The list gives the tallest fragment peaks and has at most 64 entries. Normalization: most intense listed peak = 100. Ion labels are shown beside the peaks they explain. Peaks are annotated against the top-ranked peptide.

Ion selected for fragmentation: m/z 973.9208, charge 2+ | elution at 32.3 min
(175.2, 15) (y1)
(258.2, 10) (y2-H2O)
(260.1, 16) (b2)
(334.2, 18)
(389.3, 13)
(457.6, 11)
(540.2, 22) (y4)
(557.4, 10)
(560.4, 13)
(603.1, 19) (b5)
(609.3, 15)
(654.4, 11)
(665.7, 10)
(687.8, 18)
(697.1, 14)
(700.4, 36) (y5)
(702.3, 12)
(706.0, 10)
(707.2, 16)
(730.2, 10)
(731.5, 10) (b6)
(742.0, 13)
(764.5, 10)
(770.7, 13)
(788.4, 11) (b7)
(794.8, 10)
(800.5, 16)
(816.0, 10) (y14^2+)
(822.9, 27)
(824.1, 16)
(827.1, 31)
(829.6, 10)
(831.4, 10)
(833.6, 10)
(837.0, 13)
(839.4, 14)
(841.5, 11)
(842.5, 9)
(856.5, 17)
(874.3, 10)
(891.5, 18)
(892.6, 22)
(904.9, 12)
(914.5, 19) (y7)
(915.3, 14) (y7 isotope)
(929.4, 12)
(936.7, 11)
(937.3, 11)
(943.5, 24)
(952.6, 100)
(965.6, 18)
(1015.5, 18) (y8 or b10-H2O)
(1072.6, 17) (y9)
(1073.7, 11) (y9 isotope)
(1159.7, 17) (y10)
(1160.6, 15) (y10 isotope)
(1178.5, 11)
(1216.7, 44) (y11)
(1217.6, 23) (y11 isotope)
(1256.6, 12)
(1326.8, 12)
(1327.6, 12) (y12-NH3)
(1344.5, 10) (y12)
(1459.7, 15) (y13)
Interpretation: VC[Carbamidomethyl]GK[Carbamyl]DQGSGTDVC[Carbamidomethyl]YTTR, probability 0.45 / [Carbamyl]-VC[Carbamidomethyl]GKDQGSGTDVC[Carbamidomethyl]YTTR, probability 0.45
The site of the modification is ambiguous.
Taxon: Methylorubrum extorquens
Observed mass: 1945.827 Da

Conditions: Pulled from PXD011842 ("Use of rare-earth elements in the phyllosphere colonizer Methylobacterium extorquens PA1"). In terms of species, the sample is from Methylorubrum extorquens PA1. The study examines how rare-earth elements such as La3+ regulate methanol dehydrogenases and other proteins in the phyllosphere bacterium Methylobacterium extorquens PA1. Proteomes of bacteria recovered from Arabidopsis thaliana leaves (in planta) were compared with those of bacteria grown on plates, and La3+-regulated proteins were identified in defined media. Experimental condition: strain: PA1; material: bacterial cells. The enzyme used for digestion was trypsin. Fragmentation by HCD; spectra measured on Orbitrap Fusion. Expect fragment mass errors of up to 0.5 m/z.